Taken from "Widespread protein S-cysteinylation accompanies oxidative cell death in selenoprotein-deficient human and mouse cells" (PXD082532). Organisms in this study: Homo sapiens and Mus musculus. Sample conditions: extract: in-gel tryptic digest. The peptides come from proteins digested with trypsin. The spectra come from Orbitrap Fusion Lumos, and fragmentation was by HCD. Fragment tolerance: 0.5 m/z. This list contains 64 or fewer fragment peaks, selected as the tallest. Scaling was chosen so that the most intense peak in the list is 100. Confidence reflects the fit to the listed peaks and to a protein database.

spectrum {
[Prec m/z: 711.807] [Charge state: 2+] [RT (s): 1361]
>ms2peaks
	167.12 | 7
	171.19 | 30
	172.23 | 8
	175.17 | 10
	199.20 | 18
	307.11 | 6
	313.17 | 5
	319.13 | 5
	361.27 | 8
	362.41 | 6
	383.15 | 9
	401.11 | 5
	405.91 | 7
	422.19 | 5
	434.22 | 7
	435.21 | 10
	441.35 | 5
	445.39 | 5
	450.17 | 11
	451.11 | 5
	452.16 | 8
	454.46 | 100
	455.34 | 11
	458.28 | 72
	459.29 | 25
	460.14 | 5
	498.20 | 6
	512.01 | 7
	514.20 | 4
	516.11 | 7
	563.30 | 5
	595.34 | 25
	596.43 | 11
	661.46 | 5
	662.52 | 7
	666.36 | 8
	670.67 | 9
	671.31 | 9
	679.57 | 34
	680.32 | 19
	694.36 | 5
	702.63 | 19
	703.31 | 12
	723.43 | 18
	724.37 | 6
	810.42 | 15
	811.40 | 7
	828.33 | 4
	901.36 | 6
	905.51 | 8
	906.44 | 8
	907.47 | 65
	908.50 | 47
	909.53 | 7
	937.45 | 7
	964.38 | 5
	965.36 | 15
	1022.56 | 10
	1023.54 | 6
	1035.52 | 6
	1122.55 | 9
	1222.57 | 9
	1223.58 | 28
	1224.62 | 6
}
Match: unknown